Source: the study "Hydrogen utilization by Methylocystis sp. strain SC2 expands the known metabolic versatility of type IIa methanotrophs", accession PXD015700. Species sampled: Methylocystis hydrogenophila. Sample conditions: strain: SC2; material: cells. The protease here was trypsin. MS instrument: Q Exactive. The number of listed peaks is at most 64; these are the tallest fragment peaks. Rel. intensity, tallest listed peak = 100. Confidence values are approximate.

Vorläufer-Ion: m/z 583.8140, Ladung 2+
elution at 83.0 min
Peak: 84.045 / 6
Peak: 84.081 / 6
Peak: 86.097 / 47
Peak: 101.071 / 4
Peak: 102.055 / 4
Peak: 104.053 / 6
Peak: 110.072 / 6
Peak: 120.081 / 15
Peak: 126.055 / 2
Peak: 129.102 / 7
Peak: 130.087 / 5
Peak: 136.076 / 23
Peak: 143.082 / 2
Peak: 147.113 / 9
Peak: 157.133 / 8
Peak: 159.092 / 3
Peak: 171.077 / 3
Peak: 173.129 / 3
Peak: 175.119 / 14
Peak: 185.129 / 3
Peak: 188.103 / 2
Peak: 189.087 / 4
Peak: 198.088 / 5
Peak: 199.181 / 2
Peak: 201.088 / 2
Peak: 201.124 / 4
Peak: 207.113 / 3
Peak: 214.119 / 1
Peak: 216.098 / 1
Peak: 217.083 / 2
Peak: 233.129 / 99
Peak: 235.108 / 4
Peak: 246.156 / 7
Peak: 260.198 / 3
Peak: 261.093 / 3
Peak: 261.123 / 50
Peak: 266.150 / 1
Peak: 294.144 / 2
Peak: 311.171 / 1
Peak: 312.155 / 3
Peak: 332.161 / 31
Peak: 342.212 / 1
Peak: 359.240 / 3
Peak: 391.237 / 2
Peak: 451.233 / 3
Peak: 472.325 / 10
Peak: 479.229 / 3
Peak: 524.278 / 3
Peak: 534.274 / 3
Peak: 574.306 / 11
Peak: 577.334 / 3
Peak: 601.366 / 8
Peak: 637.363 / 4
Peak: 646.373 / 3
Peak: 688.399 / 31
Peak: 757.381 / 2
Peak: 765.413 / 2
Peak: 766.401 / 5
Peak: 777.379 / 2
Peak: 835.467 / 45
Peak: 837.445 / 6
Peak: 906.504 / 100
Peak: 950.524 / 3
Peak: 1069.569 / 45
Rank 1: PYAFSELLAR (0.99)
Modifications: none
Elemental formula: C55H83N13O15
Theoretical neutral mass: 1165.6132 Da
Cleavages seen: 9 of 9
Order taken from the database: none
Fragment annotation: y1 at 175.119 | y2 at 246.156 | y3 at 359.240 | y4 at 472.325 | y5 at 601.366 | y6 at 688.399 | y7 at 835.467 | y8 at 906.504 | y9 at 1069.569 | b2 at 261.123 | b3 at 332.161 | b4 at 479.229 | y3-NH3 at 342.212 | a2 at 233.129 | a4 at 451.233 | internal LA-CO at 157.133 | internal LA at 185.129 | internal SE-CO at 189.087 | internal YA-CO at 207.113 | internal SE at 217.083 | internal YA at 235.108 | imm. E-H2O at 84.045 | imm. L/I at 86.097 | imm. E at 102.055 | imm. F at 120.081 | imm. Y at 136.076